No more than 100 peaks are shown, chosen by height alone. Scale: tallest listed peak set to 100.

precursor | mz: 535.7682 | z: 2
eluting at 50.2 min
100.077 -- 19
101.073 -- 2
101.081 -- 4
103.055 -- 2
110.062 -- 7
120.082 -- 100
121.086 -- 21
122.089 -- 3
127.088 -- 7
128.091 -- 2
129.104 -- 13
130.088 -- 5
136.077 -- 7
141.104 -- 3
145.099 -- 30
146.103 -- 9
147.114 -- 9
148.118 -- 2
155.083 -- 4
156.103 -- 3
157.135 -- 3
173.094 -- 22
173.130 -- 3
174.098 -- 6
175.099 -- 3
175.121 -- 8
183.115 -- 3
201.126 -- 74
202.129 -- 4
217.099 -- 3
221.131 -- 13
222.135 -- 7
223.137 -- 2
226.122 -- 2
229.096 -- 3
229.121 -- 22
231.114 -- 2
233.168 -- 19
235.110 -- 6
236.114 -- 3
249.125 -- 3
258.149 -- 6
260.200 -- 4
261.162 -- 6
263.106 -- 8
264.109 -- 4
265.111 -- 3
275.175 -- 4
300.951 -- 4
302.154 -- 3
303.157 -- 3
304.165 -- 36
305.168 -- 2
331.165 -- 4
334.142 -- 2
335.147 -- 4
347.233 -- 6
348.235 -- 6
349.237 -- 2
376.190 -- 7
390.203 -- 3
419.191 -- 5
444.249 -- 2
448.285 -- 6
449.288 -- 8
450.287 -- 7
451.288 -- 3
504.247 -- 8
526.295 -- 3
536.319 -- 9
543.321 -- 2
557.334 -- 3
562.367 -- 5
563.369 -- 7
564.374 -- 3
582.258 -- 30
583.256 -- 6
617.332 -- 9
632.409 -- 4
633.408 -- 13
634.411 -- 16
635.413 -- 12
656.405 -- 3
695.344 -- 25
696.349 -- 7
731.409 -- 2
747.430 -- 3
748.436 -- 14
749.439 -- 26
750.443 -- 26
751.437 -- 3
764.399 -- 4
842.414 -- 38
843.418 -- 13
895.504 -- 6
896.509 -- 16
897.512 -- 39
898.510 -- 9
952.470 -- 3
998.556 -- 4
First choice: DIFLYDER (prob. 99%)
Modifications: none; Theoretical neutral mass: 1069.5080 Da; Mass error: +12.9 ppm; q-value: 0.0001; Precursor neutral mass: 1069.522 Da; Order taken from the database: D1-I2
Fragment assignments: 120.082 imm. F, 121.086 imm. F iso1, 122.089 imm. F iso2, 136.077 imm. Y, 175.121 y(1), 201.126 a(2), 202.129 a(2) iso1, 229.121 b(2), 233.168 internal IF-CO, 261.162 internal IF, 304.165 y(2), 305.168 y(2) iso1, 376.190 b(3), 419.191 y(3), 582.258 y(4), 583.256 y(4) iso1, 695.344 y(5), 696.349 y(5) iso1, 842.414 y(6), 843.418 y(6) iso1
Likely co-fragmented peptide: LSDKIVSTFLNDQK, 3+, precursor 536.63. Ions: 147.114 y(1), 275.175 y(2), 390.203 y(3), 444.249 b(4), 504.247 y(4), 557.334 b(5), 617.332 y(5), 656.405 b(6), 764.399 y(6)

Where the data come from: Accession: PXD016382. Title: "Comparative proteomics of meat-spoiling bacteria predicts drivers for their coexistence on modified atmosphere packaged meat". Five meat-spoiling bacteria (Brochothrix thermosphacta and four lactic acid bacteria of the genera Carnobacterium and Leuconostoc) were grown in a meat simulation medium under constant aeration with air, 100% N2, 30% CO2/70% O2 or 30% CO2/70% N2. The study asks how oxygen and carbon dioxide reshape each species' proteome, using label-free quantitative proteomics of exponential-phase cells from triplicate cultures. The sample: material: bacterial cells; medium: meat simulation medium; time: exponential growth phase. Enzyme used for proteolysis: trypsin. Fragment spectra were generated by HCD and measured on Q Exactive HF-X.